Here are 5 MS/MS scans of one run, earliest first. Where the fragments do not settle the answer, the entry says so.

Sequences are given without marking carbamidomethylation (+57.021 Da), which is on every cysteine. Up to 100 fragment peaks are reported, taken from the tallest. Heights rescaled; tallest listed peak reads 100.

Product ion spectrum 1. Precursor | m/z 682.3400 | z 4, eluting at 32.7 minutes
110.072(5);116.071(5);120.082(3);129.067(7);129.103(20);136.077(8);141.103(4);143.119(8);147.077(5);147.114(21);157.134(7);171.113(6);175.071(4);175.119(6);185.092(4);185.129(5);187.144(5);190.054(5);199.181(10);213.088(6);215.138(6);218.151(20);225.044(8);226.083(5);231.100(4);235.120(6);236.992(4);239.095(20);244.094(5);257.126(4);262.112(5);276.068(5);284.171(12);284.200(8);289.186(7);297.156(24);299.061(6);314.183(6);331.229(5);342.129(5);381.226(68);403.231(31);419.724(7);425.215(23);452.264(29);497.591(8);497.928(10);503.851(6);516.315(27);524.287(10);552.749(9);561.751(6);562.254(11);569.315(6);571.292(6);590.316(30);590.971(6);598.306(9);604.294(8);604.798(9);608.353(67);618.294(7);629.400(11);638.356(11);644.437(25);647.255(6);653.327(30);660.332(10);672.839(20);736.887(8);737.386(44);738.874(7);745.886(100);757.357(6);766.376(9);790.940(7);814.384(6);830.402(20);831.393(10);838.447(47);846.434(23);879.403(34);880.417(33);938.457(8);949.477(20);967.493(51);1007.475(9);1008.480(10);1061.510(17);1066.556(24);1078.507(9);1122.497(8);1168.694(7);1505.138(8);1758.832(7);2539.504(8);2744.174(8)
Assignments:
147.114 y_1
284.171 y_2
381.226 y_3
452.264 y_4
608.353 y_6
737.386 y_7
838.447 y_8
419.724 y_8²⁺
967.493 y_9
1066.556 y_10
745.886 y_14²⁺
497.591 y_14³⁺
880.417 b_16²⁺
129.103 y_1-H2O
949.477 y_9-H2O
653.327 y_12-NH3²⁺
736.887 y_14-H2O²⁺
143.119 VA-CO internal
147.077 SS-CO internal
171.113 VA internal
175.071 SS internal
213.088 ET-H2O internal
231.100 ET internal
235.120 PH internal
257.126 QQ internal
297.156 PAQ internal
425.215 PAQQ internal
524.287 PAQQV internal
110.072 imm. H
497.928 y_14³⁺ isotope
Possible peptides:
1) PVSM(+15.99)ETKSSCLPAQQVETEGVAPHK (strong)

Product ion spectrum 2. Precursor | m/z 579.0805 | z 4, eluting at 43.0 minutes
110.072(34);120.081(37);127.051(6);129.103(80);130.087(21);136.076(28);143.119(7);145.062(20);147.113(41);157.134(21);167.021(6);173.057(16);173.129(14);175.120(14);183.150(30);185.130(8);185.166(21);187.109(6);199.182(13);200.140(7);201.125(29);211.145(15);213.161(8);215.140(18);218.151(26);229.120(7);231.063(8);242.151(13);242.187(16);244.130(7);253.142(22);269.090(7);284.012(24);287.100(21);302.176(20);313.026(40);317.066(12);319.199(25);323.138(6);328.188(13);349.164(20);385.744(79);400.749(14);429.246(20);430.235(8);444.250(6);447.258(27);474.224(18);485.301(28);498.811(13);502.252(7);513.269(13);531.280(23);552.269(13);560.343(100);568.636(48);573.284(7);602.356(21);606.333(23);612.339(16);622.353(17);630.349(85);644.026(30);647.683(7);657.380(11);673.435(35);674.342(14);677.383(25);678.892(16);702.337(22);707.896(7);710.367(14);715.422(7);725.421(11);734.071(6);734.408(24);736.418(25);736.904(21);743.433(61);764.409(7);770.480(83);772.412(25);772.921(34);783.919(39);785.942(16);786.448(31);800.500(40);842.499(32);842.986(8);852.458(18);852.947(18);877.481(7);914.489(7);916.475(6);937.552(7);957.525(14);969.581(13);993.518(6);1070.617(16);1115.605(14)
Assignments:
147.113 y_1
218.151 y_2
319.199 y_3
447.258 y_4
560.343 y_5
673.435 y_6
770.480 y_7
385.744 y_7²⁺
1115.605 y_10
622.353 y_11²⁺
678.892 y_12²⁺
785.942 y_14²⁺
242.187 b_2
444.250 b_4
531.280 b_5
630.349 b_6
743.433 b_7
842.499 b_8
957.525 b_9
1070.617 b_10
657.380 b_12²⁺
707.896 b_13²⁺
772.412 b_14²⁺
877.481 b_16²⁺
129.103 y_1-H2O
130.087 y_1-NH3
200.140 y_2-H2O
201.125 y_2-NH3
302.176 y_3-NH3
429.246 y_4-H2O
430.235 y_4-NH3
513.269 b_5-H2O
612.339 b_6-H2O
725.421 b_7-H2O
602.356 a_6
183.150 PL-CO internal
185.166 VL-CO internal
187.109 SV internal
211.145 PL internal
213.161 VL internal
229.120 DI internal
242.151 IQ internal
244.130 KD internal
328.188 LVD internal
474.224 KDTE internal
772.921 b_14²⁺ isotope
Possible peptides:
1) KISDSVLVDIKDTEPLIQTAK (very strong)

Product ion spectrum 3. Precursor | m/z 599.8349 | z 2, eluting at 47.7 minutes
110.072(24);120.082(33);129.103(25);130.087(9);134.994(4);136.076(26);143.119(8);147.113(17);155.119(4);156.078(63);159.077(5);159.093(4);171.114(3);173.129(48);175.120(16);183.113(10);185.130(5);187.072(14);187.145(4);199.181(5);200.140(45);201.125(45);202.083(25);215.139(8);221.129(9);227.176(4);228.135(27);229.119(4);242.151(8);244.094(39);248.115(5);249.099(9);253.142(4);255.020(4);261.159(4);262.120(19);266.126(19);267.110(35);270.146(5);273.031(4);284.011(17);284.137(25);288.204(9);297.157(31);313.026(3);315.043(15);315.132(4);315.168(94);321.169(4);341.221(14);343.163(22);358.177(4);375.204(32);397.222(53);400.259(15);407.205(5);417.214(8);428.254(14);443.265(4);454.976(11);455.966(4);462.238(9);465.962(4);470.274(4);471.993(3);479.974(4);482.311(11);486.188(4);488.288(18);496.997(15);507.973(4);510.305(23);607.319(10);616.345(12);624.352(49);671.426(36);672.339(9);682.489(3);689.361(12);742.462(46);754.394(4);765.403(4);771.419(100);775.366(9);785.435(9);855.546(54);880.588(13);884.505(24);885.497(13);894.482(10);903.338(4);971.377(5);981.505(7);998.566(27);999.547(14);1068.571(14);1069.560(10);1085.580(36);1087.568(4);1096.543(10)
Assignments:
156.078 y_1
284.137 y_2
397.222 y_3
510.305 y_4
624.352 y_5
771.419 y_6
884.505 y_7
1085.580 y_9
201.125 b_2
315.168 b_3
428.254 b_4
689.361 b_6
266.126 y_2-H2O
267.110 y_2-NH3
607.319 y_5-NH3
754.394 y_6-NH3
183.113 b_2-H2O
297.157 b_3-H2O
672.339 b_6-NH3
173.129 a_2
400.259 a_4
199.181 IL-CO internal
200.140 NL-CO internal
202.083 SN internal
227.176 IL internal
228.135 NL internal
242.151 LQ internal
261.159 LF internal
262.120 FN internal
341.221 NIL internal
375.204 NLF internal
462.238 SNLF internal
488.288 LFNI internal
110.072 imm. H
120.082 imm. F
Possible peptides:
1) ISNLFNILQH (very strong)

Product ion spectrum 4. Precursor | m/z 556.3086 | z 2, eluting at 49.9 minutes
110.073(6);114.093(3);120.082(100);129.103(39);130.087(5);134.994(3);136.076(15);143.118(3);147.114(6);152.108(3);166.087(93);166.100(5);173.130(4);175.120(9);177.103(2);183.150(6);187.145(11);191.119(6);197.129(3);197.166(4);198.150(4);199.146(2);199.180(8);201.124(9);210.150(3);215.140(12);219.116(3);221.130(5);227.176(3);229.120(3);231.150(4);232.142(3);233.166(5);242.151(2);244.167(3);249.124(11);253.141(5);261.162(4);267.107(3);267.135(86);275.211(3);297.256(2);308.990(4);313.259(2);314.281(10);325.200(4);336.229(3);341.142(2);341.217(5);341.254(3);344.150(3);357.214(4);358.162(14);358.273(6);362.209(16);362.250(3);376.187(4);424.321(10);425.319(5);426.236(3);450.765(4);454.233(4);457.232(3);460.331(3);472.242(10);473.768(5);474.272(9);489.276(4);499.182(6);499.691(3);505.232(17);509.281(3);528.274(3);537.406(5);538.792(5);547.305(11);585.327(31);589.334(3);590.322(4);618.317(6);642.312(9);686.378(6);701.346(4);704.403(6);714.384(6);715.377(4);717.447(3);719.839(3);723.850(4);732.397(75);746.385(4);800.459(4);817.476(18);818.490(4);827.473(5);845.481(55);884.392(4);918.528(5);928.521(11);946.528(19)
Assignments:
147.114 y_1
244.167 y_2
267.107 b_2
129.103 y_1-H2O
130.087 y_1-NH3
547.305 parent-H2O²⁺
110.073 imm. H
120.082 imm. F
Possible peptides:
1) Q(+0.98)HLFLDLPK (very weak)

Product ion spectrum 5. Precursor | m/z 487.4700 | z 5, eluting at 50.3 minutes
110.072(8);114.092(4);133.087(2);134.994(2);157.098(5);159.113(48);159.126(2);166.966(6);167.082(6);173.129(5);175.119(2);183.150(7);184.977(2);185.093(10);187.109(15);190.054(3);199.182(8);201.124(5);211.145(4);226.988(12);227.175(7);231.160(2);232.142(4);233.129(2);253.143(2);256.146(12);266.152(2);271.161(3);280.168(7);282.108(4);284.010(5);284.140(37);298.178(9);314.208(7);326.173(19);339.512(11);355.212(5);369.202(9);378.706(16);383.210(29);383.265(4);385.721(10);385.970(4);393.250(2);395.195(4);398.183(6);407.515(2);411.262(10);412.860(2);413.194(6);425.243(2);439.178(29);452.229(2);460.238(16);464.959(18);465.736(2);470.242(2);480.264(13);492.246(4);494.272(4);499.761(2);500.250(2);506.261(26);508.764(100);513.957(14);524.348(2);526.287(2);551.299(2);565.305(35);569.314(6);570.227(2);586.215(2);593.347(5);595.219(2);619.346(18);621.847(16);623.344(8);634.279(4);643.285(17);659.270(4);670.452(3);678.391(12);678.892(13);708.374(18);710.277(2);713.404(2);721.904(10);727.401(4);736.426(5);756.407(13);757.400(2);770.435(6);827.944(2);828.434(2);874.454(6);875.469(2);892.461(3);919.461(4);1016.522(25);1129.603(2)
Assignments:
175.119 y_1
232.142 y_2
369.202 y_3
506.261 y_4
619.346 y_5
756.407 y_6
378.706 y_6²⁺
919.461 y_7
460.238 y_7²⁺
1016.522 y_8
508.764 y_8²⁺
339.512 y_8³⁺
1129.603 y_9
565.305 y_9²⁺
621.847 y_10²⁺
678.391 y_11²⁺
721.904 y_12²⁺
770.435 y_13²⁺
513.957 y_13³⁺
827.944 y_14²⁺
187.109 b_2
470.242 b_4
569.314 b_5
500.250 y_8-NH3²⁺
266.152 b_3-H2O
452.229 b_4-H2O
551.299 b_5-H2O
159.113 a_2
157.098 PS-CO internal
167.082 PS-H2O internal
173.129 SL-CO internal
183.150 PL-CO internal
185.093 PS internal
199.182 LL-CO internal
201.124 SL internal
211.145 PL internal
227.175 LL internal
256.146 PW-CO internal
280.168 PSL-H2O internal
284.140 PW internal
298.178 PSL internal
314.208 SLL internal
326.173 PLD internal
383.210 VPW internal
398.183 PYH internal
411.262 PSLL internal
425.243 VPLD internal
480.264 PWVP internal
524.348 PSLLL internal
593.347 PWVPL internal
623.344 PLDPSL internal
708.374 PWVPLD internal
110.072 imm. H
678.892 y_11²⁺ isotope
Possible peptides:
1) SVPWVPLDPSLLLPYHIHHGR (very strong)

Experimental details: This one is from Homo sapiens. Which fragmentation method? HCD.